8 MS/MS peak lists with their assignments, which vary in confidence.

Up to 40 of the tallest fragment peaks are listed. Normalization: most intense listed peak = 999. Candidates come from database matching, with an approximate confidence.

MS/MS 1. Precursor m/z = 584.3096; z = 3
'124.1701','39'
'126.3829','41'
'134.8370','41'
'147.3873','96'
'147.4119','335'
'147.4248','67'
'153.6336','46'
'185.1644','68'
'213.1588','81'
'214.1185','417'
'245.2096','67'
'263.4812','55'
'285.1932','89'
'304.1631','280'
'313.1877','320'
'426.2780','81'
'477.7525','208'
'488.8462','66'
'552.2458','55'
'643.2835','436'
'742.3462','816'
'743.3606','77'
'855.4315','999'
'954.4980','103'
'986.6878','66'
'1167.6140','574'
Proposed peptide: none found

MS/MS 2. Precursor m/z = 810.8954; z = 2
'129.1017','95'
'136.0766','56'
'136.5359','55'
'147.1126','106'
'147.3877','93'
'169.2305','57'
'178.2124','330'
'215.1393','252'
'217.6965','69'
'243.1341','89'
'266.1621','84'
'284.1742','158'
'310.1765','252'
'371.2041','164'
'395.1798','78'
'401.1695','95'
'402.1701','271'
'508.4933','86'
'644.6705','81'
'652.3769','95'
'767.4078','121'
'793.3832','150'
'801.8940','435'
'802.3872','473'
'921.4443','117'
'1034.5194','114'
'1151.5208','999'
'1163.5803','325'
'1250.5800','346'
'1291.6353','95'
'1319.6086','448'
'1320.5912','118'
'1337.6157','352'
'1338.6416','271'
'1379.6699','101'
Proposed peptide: MTLRSETTIC(cam)GSHK, 80%
Labelled peaks:
y(1)-H2O+ 129.1017
y(1)+ 147.1126
y(2)-H2O+ 266.1621
y(2)+ 284.1742
y(3)+ 371.2041
precursor-H2O++ 801.8940
y(7)+ 802.3872
b(11)+ 1250.5800
b(12)-H2O+ 1319.6086
b(12)-NH3+ 1320.5912
b(12)+ 1337.6157

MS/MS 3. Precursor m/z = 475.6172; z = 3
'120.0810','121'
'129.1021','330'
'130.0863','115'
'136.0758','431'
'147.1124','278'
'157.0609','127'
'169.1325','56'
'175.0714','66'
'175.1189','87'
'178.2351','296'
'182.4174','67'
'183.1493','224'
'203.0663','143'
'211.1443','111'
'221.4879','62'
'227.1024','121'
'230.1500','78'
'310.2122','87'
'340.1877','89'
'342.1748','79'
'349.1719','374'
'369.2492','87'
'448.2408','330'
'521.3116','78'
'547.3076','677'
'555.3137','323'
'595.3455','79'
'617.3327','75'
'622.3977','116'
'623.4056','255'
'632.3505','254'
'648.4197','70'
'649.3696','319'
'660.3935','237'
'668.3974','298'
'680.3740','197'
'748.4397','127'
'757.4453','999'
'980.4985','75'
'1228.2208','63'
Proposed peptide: no reliable match

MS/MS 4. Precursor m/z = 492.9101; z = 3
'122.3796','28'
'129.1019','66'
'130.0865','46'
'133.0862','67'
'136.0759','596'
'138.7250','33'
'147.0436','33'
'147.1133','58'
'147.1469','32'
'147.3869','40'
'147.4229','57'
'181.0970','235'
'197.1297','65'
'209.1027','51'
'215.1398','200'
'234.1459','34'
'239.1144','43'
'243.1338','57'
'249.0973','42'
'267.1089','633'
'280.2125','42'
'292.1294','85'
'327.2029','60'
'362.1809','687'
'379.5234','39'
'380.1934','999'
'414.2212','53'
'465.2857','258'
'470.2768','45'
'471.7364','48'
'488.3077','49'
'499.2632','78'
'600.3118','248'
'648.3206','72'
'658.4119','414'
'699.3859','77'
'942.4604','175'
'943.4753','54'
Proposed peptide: not identified

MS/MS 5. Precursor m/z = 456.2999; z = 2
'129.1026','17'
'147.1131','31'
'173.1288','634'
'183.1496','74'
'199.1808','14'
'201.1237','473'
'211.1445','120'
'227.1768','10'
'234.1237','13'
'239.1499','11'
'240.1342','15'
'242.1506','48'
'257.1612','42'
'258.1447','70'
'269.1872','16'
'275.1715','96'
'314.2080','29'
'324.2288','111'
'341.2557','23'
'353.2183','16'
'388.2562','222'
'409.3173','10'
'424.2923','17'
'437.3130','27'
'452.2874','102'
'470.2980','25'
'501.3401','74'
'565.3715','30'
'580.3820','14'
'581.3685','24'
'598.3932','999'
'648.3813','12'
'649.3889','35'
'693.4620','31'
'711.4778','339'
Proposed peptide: SLLPILQK, 98%
Source protein: N-sulphoglucosamine sulphohydrolase isoform X1 (LOC113508096, A0A7E5X133)
Location: 354-361
Taxon: Trichoplusia ni
Labelled peaks:
y(1)-H2O+ 129.1026
y(1)+ 147.1131
a(2)+ 173.1288
internal LP-CO 183.1496
internal LL-CO 199.1808
b(2)+ 201.1237
internal LP 211.1445
internal LL 227.1768
internal LQ 242.1506
y(2)-H2O+ 257.1612
y(2)-NH3+ 258.1447
y(2)+ 275.1715
b(3)+ 314.2080
internal LLP 324.2288
y(3)+ 388.2562
internal LLPI 437.3130
internal PILQ 452.2874
y(4)+ 501.3401
y(5)-NH3+ 581.3685
y(5)+ 598.3932
y(6)+ 711.4778

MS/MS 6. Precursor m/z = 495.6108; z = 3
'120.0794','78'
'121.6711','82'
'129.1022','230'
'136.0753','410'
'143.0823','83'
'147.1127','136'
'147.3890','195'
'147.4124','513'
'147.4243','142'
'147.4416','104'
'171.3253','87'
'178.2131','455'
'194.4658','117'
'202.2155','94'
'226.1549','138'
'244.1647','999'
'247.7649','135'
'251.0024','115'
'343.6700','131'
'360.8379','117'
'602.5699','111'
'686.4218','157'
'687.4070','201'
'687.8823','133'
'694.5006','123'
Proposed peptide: unassigned

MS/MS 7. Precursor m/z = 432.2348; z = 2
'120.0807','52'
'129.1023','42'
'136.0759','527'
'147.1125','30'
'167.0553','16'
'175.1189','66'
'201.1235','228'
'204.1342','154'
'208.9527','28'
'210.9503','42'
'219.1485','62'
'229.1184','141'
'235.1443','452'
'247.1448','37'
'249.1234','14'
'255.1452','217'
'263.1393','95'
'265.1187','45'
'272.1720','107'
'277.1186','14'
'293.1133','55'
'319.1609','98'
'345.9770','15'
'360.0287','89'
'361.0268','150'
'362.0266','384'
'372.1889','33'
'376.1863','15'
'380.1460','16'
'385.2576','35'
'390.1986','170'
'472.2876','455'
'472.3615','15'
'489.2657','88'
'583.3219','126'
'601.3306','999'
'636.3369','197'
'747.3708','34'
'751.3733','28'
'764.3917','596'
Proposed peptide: VYESIPR, 98%
Labelled peaks:
immonium Y 136.0759
y(1)+ 175.1189
internal SI 201.1235
a(2)+ 235.1443
y(2)-NH3+ 255.1452
b(2)+ 263.1393
internal YE-CO 265.1187
y(2)+ 272.1720
internal YE 293.1133
internal YES 380.1460
y(3)+ 385.2576
y(4)+ 472.2876
y(5)-H2O+ 583.3219
y(5)+ 601.3306
y(6)-NH3+ 747.3708
y(6)+ 764.3917

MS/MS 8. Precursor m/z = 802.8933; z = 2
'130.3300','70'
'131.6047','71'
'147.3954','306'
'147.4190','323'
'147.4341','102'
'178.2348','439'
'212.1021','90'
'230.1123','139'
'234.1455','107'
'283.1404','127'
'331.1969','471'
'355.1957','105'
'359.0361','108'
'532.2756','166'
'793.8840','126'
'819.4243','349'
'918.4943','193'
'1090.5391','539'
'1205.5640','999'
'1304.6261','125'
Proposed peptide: no peptide assigned

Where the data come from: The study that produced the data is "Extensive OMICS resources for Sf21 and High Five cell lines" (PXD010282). Organisms in this study: Spodoptera frugiperda and Trichoplusia ni. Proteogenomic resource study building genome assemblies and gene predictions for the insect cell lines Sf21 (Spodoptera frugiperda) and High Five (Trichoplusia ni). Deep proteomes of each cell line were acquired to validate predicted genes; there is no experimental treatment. Digest: trypsin. Fragment peaks have been charge-reduced to 1+ wherever their charge could be determined.